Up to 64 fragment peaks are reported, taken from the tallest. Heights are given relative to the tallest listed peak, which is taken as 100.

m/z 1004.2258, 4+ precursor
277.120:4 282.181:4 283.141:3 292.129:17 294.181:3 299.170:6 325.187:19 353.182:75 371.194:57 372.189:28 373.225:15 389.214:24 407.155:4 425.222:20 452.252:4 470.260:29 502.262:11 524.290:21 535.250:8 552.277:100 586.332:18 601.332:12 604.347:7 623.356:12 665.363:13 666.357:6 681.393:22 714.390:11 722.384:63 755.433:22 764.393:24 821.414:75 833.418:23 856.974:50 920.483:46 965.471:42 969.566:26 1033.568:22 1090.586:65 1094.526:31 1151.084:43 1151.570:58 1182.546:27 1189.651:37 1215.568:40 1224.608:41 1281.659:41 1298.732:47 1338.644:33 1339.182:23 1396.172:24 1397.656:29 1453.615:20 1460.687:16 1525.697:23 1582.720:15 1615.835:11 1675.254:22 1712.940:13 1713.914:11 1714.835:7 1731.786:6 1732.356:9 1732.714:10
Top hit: (+42.01)-AGTVVLDDVELREAQRDYLDFLDDEEDQGIYQNK
Posterior probability: 90%
Molecular formula: C173H265N45O65 | Calculated monoisotopic mass: 4012.8814 Da | Precursor error: -1.8 ppm | Intensity explained: 45% | Bonds covered: 14 of 33 | Organism: Mus musculus | Observed mass: 4012.874 Da | Residues the ladder does not order: A1-V4, L6-D20, Q32-K34
Peak annotations:
292.13: int(YQ)
299.17: int(QGI)
353.18: b4-18
371.19: b4
372.19: y3-17
389.21: y3
452.25: b5-18
470.26: b5
535.25: y4-17
552.28: y4
665.36: y5
722.38: y6
833.42: y7-17
965.47: y8
1094.53: y9
1151.08: b20^2
1224.61: b21^2
1338.64: b23^2
1396.17: b24^2
1453.62: y12
1460.69: b25^2
1582.72: b27^2
1675.25: b29^2
1731.79: b30^2

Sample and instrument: Source species: Mus musculus. The sample: material: nuclear extract; extract: GFP-trap immunoprecipitate. Digestion was done with trypsin. Instrument: Q Exactive HF-X, HCD.